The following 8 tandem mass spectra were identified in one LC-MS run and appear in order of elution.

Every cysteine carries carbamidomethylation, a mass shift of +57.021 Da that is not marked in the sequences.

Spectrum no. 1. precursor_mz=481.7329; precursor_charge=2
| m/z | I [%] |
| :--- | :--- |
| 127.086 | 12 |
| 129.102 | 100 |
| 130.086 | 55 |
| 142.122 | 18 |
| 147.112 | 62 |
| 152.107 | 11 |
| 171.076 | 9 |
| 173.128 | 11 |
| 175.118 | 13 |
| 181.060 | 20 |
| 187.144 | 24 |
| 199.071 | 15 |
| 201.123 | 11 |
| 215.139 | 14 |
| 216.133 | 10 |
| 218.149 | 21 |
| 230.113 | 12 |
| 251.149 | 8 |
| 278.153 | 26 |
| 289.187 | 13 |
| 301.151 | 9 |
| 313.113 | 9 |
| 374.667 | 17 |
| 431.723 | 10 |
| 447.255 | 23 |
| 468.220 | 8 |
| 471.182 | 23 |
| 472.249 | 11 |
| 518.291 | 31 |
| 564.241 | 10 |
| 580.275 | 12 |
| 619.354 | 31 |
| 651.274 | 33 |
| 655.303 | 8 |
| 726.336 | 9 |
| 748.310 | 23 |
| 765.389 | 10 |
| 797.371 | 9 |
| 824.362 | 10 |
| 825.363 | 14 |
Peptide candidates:
1) LTPSGNDMK	99%
Explained intensity: 47%; From protein: Intermembrane lipid transfer protein VPS13A (Vps13a, Q5H8C4)
Annotation: {"y1": 147.11, "y2": 278.15, "y5": 564.24, "y6": 651.27, "y7++": 374.67, "b2": 215.14, "y1-H2O": 129.10, "y1-NH3": 130.09, "a2": 187.14, "int PSGND": 471.18}

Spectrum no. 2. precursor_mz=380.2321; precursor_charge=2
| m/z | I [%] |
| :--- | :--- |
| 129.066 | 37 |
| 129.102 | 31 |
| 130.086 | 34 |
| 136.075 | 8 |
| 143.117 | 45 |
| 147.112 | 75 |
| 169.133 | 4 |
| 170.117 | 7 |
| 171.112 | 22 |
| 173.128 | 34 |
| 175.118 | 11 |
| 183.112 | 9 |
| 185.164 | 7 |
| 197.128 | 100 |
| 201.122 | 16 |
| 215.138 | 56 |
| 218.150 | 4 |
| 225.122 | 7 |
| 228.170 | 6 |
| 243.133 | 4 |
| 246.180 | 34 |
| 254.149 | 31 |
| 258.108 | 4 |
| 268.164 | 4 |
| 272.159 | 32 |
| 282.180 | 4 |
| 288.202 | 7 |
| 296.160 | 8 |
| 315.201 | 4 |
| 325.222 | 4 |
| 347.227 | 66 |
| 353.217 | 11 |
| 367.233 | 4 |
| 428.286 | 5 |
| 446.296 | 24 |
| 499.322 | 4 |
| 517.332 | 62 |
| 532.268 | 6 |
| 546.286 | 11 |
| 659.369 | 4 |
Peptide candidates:
1) EIAVTVK	99%
Explained intensity: 71%; From protein: T-complex protein 1 subunit eta (Cct7, P80313)
Annotation: {"y1": 147.11, "y2": 246.18, "y3": 347.23, "y4": 446.30, "y5": 517.33, "b2": 243.13, "y1-H2O": 129.10, "y1-NH3": 130.09, "y2-H2O": 228.17, "y4-H2O": 428.29, "y5-H2O": 499.32, "b2-H2O": 225.12, "b3-H2O": 296.16, "a2": 215.14, "int AV-CO": 143.12, "int AV": 171.11, "int VT-CO": 173.13, "int VT-H2O": 183.11, "int VT": 201.12, "int AVT-H2O": 254.15, "int AVT": 272.16}

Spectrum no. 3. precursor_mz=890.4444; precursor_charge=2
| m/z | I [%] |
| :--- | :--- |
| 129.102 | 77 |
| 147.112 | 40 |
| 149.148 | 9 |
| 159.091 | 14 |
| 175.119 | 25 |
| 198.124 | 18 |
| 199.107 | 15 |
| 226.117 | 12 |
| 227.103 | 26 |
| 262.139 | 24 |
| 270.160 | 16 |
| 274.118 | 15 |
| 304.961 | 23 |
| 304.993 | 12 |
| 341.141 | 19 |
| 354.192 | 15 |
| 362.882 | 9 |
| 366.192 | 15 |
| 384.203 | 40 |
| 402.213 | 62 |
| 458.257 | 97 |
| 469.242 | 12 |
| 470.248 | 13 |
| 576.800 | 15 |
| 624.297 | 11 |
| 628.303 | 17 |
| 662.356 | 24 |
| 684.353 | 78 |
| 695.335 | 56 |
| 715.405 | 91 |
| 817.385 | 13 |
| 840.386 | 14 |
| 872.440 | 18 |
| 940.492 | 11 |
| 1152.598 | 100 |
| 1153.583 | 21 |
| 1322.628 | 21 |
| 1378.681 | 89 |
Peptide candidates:
1) KSWPEPDQKPEPVDK	99%
Explained intensity: 72%; From protein: Ubiquitin-like protein 7 (Ubl7, Q91W67)
Annotation: {"y1": 147.11, "y2": 262.14, "y4": 458.26, "y6": 684.35, "y8": 940.49, "y10": 1152.60, "y10++": 576.80, "y12": 1378.68, "b3": 402.21, "b5": 628.30, "b7": 840.39, "b11": 1322.63, "b14++": 817.39, "y1-H2O": 129.10, "b2-H2O": 198.12, "b2-NH3": 199.11, "b3-H2O": 384.20, "int PE": 227.10, "int SW": 274.12, "int PDQK": 469.24, "int PEPDQK": 695.34, "imm(W)": 159.09}

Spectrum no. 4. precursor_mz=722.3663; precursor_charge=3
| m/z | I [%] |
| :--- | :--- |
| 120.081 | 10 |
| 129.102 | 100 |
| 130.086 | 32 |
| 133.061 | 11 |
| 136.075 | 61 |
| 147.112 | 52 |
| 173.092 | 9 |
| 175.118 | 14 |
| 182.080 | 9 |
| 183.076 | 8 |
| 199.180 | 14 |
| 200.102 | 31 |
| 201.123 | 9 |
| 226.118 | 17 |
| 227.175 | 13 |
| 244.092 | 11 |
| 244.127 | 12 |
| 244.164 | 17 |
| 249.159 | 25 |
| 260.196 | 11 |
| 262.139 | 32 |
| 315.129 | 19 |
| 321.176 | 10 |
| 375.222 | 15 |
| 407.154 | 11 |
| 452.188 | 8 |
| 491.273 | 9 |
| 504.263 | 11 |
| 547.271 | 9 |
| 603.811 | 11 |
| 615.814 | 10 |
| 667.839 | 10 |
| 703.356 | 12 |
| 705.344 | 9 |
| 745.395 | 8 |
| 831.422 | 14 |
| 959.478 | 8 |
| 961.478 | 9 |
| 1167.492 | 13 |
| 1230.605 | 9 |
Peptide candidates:
1) KDHENRLEALQQAQEIDK	99%
Explained intensity: 49%; From protein: Ribosome quality control complex subunit NEMF (Nemf, Q8CCP0)
Annotation: {"y1": 147.11, "y2": 262.14, "y3": 375.22, "y4": 504.26, "y6": 703.36, "y7": 831.42, "y8": 959.48, "y16++": 961.48, "b2": 244.13, "b9++": 547.27, "b10++": 603.81, "b11++": 667.84, "y1-H2O": 129.10, "y1-NH3": 130.09, "b2-H2O": 226.12}

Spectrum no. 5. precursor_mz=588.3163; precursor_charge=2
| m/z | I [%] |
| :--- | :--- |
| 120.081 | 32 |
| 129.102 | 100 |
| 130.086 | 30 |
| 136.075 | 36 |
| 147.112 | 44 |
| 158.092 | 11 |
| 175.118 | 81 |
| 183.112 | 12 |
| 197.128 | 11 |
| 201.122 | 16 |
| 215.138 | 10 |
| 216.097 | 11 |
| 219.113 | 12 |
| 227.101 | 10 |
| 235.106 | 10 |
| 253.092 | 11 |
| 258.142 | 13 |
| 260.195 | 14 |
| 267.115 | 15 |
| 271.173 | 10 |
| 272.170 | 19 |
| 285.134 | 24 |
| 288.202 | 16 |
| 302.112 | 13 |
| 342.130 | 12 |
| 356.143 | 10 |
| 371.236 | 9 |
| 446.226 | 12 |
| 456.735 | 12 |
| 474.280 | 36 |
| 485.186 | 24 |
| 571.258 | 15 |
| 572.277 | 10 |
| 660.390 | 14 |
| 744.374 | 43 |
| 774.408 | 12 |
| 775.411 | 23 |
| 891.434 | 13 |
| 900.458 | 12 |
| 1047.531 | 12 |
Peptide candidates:
1) KFGVPEEEIK	99%
Explained intensity: 39%; From protein: Transcription initiation factor TFIID subunit 1 (Taf1, Q80UV9)
Annotation: {"y1": 147.11, "y2": 260.20, "y6": 744.37, "y8": 900.46, "y9": 1047.53, "y1-H2O": 129.10, "y1-NH3": 130.09, "int PEE": 356.14, "int PEEE": 485.19, "imm(F)": 120.08}

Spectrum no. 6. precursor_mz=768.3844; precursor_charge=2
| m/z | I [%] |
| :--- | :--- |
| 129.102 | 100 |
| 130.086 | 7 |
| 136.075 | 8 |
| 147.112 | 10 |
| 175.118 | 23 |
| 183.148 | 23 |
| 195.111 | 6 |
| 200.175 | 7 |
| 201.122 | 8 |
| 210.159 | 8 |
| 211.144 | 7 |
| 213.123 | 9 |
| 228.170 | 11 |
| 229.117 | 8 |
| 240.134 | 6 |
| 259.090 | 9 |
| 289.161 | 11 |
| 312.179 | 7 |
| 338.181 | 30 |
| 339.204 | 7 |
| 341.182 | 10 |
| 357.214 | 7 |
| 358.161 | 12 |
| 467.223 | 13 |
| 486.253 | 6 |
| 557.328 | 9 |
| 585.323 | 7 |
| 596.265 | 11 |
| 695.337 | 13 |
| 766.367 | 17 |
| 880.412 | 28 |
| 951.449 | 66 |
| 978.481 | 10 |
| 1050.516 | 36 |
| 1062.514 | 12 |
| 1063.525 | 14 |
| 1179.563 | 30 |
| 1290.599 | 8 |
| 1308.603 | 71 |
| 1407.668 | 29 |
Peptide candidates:
1) KVEEVANAVEEYR	99%
Explained intensity: 69%; From protein: Nup62cl protein (Nup62cl, Q497V0)
Annotation: {"y1": 175.12, "y2": 338.18, "y3": 467.22, "y4": 596.27, "y5": 695.34, "y6": 766.37, "y7": 880.41, "y8": 951.45, "y9": 1050.52, "y10": 1179.56, "y11": 1308.60, "y12": 1407.67, "b2": 228.17, "b3": 357.21, "b4": 486.25, "b5": 585.32, "y11-H2O": 1290.60, "b2-H2O": 210.16, "b2-NH3": 211.14, "b3-H2O": 339.20, "a2": 200.18, "a5": 557.33, "int VE-CO": 201.12, "int VE": 229.12, "int EE": 259.09, "int VEE": 358.16, "imm(Y)": 136.08}

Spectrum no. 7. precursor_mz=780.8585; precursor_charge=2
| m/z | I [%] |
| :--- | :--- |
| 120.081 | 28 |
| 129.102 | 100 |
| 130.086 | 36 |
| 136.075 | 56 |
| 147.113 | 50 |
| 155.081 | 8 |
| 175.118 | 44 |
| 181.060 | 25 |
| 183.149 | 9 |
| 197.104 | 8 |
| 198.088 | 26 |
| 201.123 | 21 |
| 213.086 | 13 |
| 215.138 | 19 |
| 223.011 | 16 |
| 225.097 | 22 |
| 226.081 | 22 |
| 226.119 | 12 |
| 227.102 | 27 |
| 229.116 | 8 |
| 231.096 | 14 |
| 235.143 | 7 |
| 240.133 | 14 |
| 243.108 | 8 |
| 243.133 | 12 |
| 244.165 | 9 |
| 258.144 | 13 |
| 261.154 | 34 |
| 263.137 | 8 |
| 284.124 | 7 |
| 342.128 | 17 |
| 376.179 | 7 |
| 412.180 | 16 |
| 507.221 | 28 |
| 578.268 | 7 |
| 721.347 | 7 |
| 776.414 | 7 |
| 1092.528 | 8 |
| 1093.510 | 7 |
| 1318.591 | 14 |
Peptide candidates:
1) QNPEGQWTIMDNK	99%
Explained intensity: 45%
Annotation: {"y1": 147.11, "y2": 261.15, "y3": 376.18, "y4": 507.22, "y6": 721.35, "y9": 1092.53, "y11": 1318.59, "b2": 243.11, "y1-H2O": 129.10, "y1-NH3": 130.09, "b2-H2O": 225.10, "b2-NH3": 226.08, "int PEG": 284.12, "int PEGQ": 412.18}

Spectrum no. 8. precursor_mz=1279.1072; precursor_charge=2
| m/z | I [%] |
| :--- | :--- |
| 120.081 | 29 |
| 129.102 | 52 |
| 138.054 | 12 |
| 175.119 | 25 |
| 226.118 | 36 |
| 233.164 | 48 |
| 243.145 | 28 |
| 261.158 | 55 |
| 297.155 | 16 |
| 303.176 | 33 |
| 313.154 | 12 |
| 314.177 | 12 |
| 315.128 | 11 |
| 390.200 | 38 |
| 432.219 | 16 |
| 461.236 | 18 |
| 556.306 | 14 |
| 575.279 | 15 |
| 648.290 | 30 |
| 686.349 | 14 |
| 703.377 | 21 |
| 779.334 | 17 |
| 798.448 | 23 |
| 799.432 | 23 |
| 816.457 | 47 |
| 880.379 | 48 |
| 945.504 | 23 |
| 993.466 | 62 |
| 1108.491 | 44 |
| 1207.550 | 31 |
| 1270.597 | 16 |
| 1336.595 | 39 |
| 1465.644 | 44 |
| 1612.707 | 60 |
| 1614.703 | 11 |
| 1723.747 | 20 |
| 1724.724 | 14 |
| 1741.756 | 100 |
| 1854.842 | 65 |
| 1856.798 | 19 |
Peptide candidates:
1) FLEANKIEFEEVDITMSEEQR	99%
Explained intensity: 85%; From protein: SH3 domain-binding glutamic acid-rich-like protein 2 (Sh3bgrl2, Q8BG73)
Annotation: {"y1": 175.12, "y2": 303.18, "y3": 432.22, "y5": 648.29, "y6": 779.33, "y7": 880.38, "y8": 993.47, "y9": 1108.49, "y10": 1207.55, "y11": 1336.60, "y12": 1465.64, "y13": 1612.71, "y14": 1741.76, "y15": 1854.84, "b2": 261.16, "b3": 390.20, "b4": 461.24, "b5": 575.28, "b6": 703.38, "b7": 816.46, "b8": 945.50, "y14-H2O": 1723.75, "y14-NH3": 1724.72, "b2-H2O": 243.15, "b6-NH3": 686.35, "b7-H2O": 798.45, "b7-NH3": 799.43, "a2": 233.16, "prec-NH3++": 1270.60, "int EAN": 315.13, "imm(F)": 120.08}

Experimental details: The biological material was derived from Mus musculus. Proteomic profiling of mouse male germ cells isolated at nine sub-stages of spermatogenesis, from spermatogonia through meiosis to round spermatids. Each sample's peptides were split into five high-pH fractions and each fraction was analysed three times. Lysis in urea/thiourea/SDS buffer, DTT reduction, IAM alkylation, trypsin digestion; high-pH reversed-phase fractionation into five fractions; Ultimate 3000 nanoLC with Q Exactive HF data-dependent MS/MS. Recorded for this sample: material: male germ cells; fraction: fraction 1. enzyme=trypsin. Peptides were fragmented with HCD and the spectra were recorded on Q Exactive HF.